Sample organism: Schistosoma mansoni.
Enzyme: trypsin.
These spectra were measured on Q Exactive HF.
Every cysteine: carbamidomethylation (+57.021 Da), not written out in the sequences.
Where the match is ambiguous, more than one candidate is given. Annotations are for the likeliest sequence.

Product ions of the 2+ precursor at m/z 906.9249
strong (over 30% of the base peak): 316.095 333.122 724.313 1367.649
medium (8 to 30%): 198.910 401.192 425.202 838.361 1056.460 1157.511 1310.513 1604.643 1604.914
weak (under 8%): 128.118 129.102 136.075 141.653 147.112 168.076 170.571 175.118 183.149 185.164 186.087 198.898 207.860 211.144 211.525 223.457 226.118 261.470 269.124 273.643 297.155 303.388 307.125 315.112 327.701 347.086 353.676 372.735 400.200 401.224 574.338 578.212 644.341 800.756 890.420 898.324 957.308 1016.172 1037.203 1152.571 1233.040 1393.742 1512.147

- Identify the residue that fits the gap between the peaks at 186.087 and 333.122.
  That is a gap of 147.035, so it matches methionine (M) with oxidation (residue mass 147.035).

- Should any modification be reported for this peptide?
  Yes, report oxidation on M3.

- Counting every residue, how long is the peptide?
  The peptide has 16 residues.

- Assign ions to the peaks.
  147.112 [y1 +K], 425.202 [y3 +YD], 724.313 [y6 +PSD], 838.361 [y7 +N], 1056.460 [y9 +FA], 1157.511 [y10 +T], 1367.649 [y12 +PL], 186.087 [b2 +QG], 333.122 [b3 +M(+15.99)], 129.102 [y1-H2O], 168.076 [b2-H2O], 269.124 [b3-CH4SO], 315.112 [b3-H2O], 316.095 [b3-NH3], 183.149 [int(LP-CO)], 211.144 [int(LP)], 578.212 [int(PSDYD)], 644.341 [int(PLTFAN)], 136.075 [immonium Y]

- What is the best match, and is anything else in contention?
  1. QGM(+15.99)LPLTFANPSDYDK 99%